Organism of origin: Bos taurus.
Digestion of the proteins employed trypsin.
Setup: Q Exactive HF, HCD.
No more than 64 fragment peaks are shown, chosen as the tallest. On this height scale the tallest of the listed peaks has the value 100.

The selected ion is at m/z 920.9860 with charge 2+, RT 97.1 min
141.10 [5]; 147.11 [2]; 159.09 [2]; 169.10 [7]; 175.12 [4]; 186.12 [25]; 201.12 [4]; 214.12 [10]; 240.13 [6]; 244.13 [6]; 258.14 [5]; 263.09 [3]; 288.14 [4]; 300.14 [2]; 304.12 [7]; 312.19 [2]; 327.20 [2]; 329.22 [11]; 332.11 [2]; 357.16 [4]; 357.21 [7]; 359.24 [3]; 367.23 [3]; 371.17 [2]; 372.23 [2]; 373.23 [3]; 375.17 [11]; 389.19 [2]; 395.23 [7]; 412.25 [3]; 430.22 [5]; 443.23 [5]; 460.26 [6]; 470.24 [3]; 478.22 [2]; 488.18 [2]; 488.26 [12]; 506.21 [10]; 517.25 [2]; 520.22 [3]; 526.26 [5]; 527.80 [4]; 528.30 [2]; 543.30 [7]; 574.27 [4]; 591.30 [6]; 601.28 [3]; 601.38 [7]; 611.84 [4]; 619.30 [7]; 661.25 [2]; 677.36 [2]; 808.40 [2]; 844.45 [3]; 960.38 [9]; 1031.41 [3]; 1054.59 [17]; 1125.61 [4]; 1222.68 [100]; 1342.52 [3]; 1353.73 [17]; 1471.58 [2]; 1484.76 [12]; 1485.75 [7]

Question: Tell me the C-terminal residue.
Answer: That is arginine (R).

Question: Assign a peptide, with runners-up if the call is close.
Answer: LSGVMMPAPIQDLEALR (99%)

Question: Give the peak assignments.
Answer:
- y1, 175.12
- y3, 359.24
- y5, 601.38
- y7, 844.45
- y9, 1054.59
- y9++, 527.80
- y10, 1125.61
- y11, 1222.68
- y11++, 611.84
- y12, 1353.73
- y12++, 677.36
- y13, 1484.76
- b2, 201.12
- b3, 258.14
- b4, 357.21
- b5, 488.26
- b6, 619.30
- b3-H2O, 240.13
- b5-H2O, 470.24
- b6-H2O, 601.28
- a4, 329.22
- a5, 460.26
- a6, 591.30
- PA-CO internal, 141.10
- PA internal, 169.10
- SGV internal, 244.13
- MM internal, 263.09
- GVM internal, 288.14
- MPA internal, 300.14
- SGVM internal, 375.17

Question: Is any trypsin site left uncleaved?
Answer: Missed cleavages: none.

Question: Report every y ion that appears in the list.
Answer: y1, y3, y5, y7, y9, y10, y11, y12 and y13.

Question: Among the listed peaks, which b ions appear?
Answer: b2, b3, b4, b5 and b6.

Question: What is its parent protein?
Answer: Ataxin-10 (ATXN10, Q2TBW0), residues 11 to 27.